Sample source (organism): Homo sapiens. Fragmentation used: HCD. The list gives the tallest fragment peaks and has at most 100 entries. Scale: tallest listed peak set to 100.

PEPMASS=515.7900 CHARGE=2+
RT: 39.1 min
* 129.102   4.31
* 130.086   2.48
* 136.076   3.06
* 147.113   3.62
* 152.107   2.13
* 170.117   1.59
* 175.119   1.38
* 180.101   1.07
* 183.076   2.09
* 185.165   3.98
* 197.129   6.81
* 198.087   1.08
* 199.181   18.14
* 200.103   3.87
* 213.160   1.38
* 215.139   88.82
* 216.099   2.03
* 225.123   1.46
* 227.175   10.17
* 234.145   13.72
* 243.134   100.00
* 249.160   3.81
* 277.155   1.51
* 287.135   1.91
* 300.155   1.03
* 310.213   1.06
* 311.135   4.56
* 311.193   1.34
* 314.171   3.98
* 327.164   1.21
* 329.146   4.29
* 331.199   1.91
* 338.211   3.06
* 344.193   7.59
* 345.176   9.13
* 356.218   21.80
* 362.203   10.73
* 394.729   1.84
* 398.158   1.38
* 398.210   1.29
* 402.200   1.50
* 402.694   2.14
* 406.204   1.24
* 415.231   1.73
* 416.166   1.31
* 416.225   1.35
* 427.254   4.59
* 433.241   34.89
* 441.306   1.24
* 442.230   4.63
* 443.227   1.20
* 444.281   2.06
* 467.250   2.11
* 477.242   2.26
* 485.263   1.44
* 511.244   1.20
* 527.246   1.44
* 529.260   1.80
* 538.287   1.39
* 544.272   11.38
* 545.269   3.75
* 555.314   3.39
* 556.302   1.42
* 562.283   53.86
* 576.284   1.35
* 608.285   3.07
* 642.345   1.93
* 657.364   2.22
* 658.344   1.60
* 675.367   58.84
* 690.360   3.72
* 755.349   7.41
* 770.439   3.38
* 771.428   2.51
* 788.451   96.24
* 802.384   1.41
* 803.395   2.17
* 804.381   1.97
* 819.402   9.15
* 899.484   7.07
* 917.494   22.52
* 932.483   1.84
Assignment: LELLEAQSK (confidence 90%)
Molecular formula: C45H79N11O16 | Share of listed intensity explained: 86% | Bond coverage: 8 of 8 | Taxon: Homo sapiens | Residues whose order the peaks leave open: none
Annotated peaks:
b2: 243.13
y7: 788.45
a2: 215.14
y6: 675.37
y5: 562.28
y4: 433.24
y8: 917.49
b3: 356.22
internal LL-CO: 199.18
y2: 234.15
y5-H2O: 544.27
y3: 362.20
internal LL: 227.18
y3-NH3: 345.18
y3-H2O: 344.19
y8-H2O: 899.48
internal LEAQ: 442.23
internal LLEA: 427.25
internal EAQ-H2O: 311.14
y1-H2O: 129.10
internal EAQ: 329.15
internal LEA: 314.17
internal AQ: 200.10
y1: 147.11
y7-H2O: 770.44
b3-H2O: 338.21
y7-NH3: 771.43
y1-NH3: 130.09
internal QS: 216.10
internal AQS: 287.14
y7²⁺: 394.73
y4-H2O: 415.23
y6-NH3: 658.34
b2-H2O: 225.12
internal ELLE: 485.26
internal QS-H2O: 198.09